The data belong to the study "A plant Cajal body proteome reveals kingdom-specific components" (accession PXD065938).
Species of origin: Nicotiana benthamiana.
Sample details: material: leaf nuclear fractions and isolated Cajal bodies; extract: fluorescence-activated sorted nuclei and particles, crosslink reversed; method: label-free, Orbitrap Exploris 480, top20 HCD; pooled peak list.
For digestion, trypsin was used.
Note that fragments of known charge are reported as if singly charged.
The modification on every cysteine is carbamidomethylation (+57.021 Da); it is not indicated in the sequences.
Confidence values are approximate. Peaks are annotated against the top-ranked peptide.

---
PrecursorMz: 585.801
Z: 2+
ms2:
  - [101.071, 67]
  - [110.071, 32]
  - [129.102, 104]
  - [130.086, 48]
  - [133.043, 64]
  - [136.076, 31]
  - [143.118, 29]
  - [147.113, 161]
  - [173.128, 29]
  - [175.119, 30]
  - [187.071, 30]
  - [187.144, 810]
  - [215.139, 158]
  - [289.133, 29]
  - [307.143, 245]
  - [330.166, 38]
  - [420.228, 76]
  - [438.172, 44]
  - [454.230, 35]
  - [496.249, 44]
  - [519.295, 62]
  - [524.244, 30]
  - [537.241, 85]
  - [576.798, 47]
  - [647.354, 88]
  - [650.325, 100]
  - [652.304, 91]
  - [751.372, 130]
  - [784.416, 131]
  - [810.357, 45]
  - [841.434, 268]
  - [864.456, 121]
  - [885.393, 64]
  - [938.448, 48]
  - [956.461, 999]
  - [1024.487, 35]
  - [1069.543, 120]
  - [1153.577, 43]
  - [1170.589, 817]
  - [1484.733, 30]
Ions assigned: y1 = 147.113, y2 = 307.143, y3 = 420.228, y4 = 519.295, y5 = 647.354, y6 = 784.416, y7 = 841.434, y8 = 956.461, y9 = 1069.543, b2 = 215.139, b3 = 330.166, b5 = 524.244, b6 = 652.304, b7 = 751.372, b8 = 864.456, b9 = 1024.487, y1-H2O = 129.102, y1-NH3 = 130.086, y2-H2O = 289.133, y8-H2O = 938.448, a2 = 187.144, a5 = 496.249, precursor-H2O++ = 576.798, precursor = 1170.589, internal DGHQ = 438.172, Q immonium = 101.071, H immonium = 110.071, C(cam) immonium = 133.043
Best hit: TIDGHQVLCK
Match probability: 99%
Mods: only the fixed ones | Chemical formula: C49H83N15O16S | Intensity explained: 90% | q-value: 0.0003